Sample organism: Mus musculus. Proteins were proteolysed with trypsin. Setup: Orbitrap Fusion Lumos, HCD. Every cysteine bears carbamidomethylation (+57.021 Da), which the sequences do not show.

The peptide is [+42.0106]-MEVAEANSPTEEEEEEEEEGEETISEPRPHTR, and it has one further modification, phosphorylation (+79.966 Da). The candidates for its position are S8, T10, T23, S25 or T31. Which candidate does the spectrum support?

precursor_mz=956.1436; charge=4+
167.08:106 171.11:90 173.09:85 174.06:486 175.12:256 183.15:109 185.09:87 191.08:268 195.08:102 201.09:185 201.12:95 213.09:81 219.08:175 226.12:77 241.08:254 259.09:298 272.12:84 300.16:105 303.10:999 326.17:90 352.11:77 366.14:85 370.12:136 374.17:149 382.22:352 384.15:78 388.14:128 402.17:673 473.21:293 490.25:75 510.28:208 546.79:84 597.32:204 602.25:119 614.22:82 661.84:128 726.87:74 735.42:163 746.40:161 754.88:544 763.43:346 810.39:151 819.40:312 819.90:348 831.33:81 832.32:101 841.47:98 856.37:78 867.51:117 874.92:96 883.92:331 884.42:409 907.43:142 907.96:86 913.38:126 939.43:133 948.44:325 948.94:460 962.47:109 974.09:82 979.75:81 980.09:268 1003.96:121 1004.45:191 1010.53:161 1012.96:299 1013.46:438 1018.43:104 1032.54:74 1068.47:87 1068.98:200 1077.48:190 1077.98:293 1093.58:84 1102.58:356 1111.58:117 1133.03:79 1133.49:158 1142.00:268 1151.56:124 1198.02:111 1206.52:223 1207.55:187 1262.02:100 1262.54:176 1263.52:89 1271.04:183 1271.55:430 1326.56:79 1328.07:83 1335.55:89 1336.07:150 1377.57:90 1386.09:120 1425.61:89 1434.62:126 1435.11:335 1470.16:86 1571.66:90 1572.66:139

Site: S8. Peptide: [+42.0106]-MEVAEANS[+79.9663]PTEEEEEEEEEGEETISEPRPHTR. Evidence: y23++ at 1386.09 and y24++ at 1434.62. Fits S8. Does not fit T10. The signal assigned to y13++ at 754.88, y15++ at 883.92 and y16++ at 948.44 is compatible with S8 and not with T23. Modification at S8 explains y13++ at 754.88, y15++ at 883.92 and y16++ at 948.44; modification at S25 does not.

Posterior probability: 0.98
Peak assignments: int VA at 171.11; int AE-CO at 173.09; b1 at 174.06; y1 at 175.12; int AE at 201.09; int IS at 201.12; int EE-H2O at 241.08; int EE at 259.09; int AEA at 272.12; int EVA at 300.16; b2 at 303.10; int EEE-H2O at 370.12; a3 at 374.17; y6++ at 382.22; b3-H2O at 384.15; int EEE at 388.14; b3 at 402.17; b4 at 473.21; y8++ at 490.25; y4 at 510.28; y9++ at 546.79; y10++ at 597.32; b5 at 602.25; y11++ at 661.84; y6-NH3 at 746.40; y13++ at 754.88; y6 at 763.43; y14-H2O++ at 810.39; y14++ at 819.40; y14++ 13C at 819.90; y15-H2O++ at 874.92; y15++ at 883.92; y15++ 13C at 884.42; y16-H2O++ at 939.43; y16++ at 948.44; y16++ 13C at 948.94; y17-H2O++ at 1003.96; y17-NH3++ at 1004.45; y17++ at 1012.96; y17++ 13C at 1013.46; y18-H2O++ at 1068.47; y18-H2O++ 13C at 1068.98; y18++ at 1077.48; y18++ 13C at 1077.98; y19-NH3++ at 1133.49; y19++ at 1142.00; y20-NH3++ at 1198.02; y20++ at 1206.52; y21-NH3++ at 1262.54; y21++ at 1271.04; y21++ 13C at 1271.55; y22-H2O++ at 1326.56; y23-NH3++ at 1377.57; y23++ at 1386.09; y24-H2O++ at 1425.61; y24++ at 1434.62; y24++ 13C at 1435.11